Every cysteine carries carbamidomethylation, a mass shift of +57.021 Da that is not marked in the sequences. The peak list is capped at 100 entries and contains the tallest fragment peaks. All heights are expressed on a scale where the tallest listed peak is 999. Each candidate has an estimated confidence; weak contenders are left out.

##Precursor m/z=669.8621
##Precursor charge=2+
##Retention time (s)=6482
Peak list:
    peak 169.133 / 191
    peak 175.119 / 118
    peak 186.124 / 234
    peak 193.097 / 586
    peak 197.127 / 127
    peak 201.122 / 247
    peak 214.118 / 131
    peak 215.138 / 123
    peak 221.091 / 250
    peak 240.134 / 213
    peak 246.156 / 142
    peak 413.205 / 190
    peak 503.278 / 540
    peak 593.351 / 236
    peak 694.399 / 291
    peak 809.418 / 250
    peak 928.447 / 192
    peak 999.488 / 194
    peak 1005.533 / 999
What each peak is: y1 +R = 175.119; y2 +A = 246.156; y5 +PHI = 593.351; y6 +T = 694.399; y7 +D = 809.418; y9 +PV = 1005.533; y9^2+ = 503.278; b2 +GY = 221.091; a2 = 193.097; int. PV-CO = 169.133; int. PV = 197.127; int. PVDT = 413.205
Call: GYLPVDTPHIAR (very strong)
Mods: none
Precursor error: +0.3 ppm
Intensity explained: 75%
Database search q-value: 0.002
Measured neutral mass: 1337.710 Da
Stretches of unproven order: G1-Y2, P4-V5, P8-I10

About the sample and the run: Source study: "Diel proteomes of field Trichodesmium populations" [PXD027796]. Recorded for this sample: organism: Trichodesmium; material: colonies of mixed morphology; setting: open ocean surface, subtropical Atlantic; extract: SDS protein extract, tryptic digest. Peptides were generated by digestion with trypsin. The instrument used was Q Exactive HF.